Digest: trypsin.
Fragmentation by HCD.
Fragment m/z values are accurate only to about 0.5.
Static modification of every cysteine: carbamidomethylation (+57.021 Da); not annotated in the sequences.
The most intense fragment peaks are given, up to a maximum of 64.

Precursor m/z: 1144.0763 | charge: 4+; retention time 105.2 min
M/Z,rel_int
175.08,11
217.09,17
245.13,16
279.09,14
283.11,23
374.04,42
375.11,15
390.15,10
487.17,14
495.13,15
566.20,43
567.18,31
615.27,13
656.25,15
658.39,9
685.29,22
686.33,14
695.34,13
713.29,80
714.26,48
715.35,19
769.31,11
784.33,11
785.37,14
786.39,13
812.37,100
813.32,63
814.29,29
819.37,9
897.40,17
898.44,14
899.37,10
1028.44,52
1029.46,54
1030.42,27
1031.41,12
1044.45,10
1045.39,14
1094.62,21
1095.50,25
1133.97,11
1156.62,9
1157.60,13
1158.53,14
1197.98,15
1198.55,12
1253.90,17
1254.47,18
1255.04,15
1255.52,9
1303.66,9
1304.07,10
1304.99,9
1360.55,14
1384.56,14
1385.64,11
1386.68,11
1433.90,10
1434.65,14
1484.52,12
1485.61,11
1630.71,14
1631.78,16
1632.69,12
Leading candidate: [Formyl]-LHTDAFVPGQPFELQFLVLENEYQVFVNNKPICQFAHR [unlikely]
Marked peaks:
812.37,b(7)
713.29,b(6)
813.32,b(7) isotope
1028.44,y(8)
714.26,b(6) isotope
566.20,b(5)
685.29,a(6)
1094.62,b(10)
1253.90,y(20) 2+
1631.78,y(13) isotope
495.13,b(4)
279.09,b(2)
1384.56,y(11)
1630.71,y(13)
1360.55,y(34) 3+
695.34,b(6)-H2O
784.33,a(7)
175.08,y(1)
1385.64,y(11) isotope
658.39,y(5)
1156.62,y(9)